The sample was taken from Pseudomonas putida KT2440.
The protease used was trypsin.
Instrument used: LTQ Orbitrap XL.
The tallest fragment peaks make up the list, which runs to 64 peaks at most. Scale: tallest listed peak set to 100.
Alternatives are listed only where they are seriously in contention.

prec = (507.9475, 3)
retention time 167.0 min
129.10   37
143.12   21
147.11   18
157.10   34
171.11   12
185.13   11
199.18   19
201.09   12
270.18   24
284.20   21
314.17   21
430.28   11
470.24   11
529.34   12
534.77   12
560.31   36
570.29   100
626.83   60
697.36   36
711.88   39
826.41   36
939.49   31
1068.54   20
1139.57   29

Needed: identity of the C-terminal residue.
Lysine (K).

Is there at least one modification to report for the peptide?
Modifications to report: none.

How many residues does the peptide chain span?
14 residues long.

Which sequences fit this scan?
VGLLAEIEHGVQEK
Certainty: secure, 99%

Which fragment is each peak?
570.29 -> y10^2+, 626.83 -> y11^2+, 711.88 -> y13^2+, 129.10 -> a2, 697.36 -> y6, 560.31 -> y5, 826.41 -> y7, 157.10 -> b2, 939.49 -> y8, 1139.57 -> y10, 270.18 -> b3, 284.20 -> GLL internal, 314.17 -> LAE internal, 143.12 -> GL-CO internal, 1068.54 -> y9, 147.11 -> y1, 171.11 -> GL internal, 534.77 -> y9^2+, 201.09 -> AE internal, 470.24 -> y8^2+, 185.13 -> LA internal

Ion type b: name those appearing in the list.
b2 and b3.

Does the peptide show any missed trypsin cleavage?
No site was missed.